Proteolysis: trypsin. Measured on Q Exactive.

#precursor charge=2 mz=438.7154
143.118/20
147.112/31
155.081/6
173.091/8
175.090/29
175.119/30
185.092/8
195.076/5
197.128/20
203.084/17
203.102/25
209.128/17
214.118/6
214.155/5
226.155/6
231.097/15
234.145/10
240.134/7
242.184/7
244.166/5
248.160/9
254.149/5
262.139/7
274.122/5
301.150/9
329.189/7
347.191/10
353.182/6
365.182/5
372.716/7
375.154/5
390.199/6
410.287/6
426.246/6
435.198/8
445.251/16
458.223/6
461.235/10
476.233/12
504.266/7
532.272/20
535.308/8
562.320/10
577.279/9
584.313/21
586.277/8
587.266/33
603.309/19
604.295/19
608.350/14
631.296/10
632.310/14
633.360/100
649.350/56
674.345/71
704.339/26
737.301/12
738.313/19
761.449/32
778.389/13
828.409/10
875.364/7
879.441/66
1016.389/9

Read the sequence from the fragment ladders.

The precursor appears at m/z 438.7154 with charge 2+; its neutral mass is 875.416 Da.

Here is the y series, read from the C-terminus and starting from water plus a proton (19.018):
y1 147.112: +128.094 = K
y2 262.139: +115.027 = D
y3 390.199: +128.060 = Q
y4 461.235: +71.036 = A
y5 532.272: +71.037 = A
y6 603.309: +71.037 = A
y7 674.345: +71.036 = A
The gap from the last y ion to the whole peptide (MH+) is 202.08, which corresponds to a gap (could be A + M, or D + S, or T + T, in either order)

The b-ion series, read from the N-terminus, with a start of 1.007 (one proton):
b2 203.084: +202.077 = a gap (could be A + M, or D + S, or T + T, in either order)
b3 274.122: +71.038 = A

Reading, N- to C-terminus: [202.077 Da]AAAAQDK (unresolved stretches are given as masses).

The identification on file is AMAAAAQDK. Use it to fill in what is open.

Gap 202.077 -> AM (202.078)
The whole peptide comes to 875.417 Da, against 875.416 measured.

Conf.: very high, 99%
Ions assigned: 147.112 is y1, 175.090 is a2, 203.084 is b2, 214.118 is AAA internal, 262.139 is y2, 274.122 is b3, 390.199 is y3, 461.235 is y4, 532.272 is y5, 586.277 is y6-NH3, 603.309 is y6, 674.345 is y7